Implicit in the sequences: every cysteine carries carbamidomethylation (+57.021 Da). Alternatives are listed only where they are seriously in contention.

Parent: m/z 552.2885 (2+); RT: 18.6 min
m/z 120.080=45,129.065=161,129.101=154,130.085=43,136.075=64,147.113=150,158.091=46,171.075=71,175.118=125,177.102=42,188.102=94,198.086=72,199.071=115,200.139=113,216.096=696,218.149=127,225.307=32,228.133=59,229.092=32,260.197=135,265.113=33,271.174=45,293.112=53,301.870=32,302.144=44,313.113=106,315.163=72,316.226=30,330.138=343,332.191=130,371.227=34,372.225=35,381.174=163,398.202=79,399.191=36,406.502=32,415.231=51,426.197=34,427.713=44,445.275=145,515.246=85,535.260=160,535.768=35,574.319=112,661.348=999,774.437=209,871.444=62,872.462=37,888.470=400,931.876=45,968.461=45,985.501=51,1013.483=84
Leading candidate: TNNISELNAK
P(correct): 99%
PTMs: none | Molecular formula: C45H78N14O18 | Theoretical neutral mass: 1102.5619 Da | Precursor mass error: +0.5 ppm | Bond coverage: 8 of 9 | Measured neutral mass: 1102.562 Da | Order not fixed by the main ion series: T1-N2
Peaks accounted for:
147.113 → y1
218.149 → y2
332.191 → y3
445.275 → y4
574.319 → y5
661.348 → y6
774.437 → y7
888.470 → y8
216.096 → b2
330.138 → b3
129.101 → y1-H2O
130.085 → y1-NH3
200.139 → y2-H2O
315.163 → y3-NH3
871.444 → y8-NH3
985.501 → y9-NH3
198.086 → b2-H2O
199.071 → b2-NH3
313.113 → b3-NH3
426.197 → b4-NH3
188.102 → a2
302.144 → a3
228.133 → internal NI
229.092 → internal NN

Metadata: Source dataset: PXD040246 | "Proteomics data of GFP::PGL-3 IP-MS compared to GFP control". Source organism: Caenorhabditis elegans. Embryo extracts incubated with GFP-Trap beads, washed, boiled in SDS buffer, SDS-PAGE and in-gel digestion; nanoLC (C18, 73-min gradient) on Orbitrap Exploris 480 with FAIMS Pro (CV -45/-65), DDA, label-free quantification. Recorded for this sample: material: embryos; treatment: heat stress (26 °C); extract: GFP-Trap immunoprecipitation. The protease here was trypsin. Instrument = Orbitrap Exploris 480; fragmentation = HCD.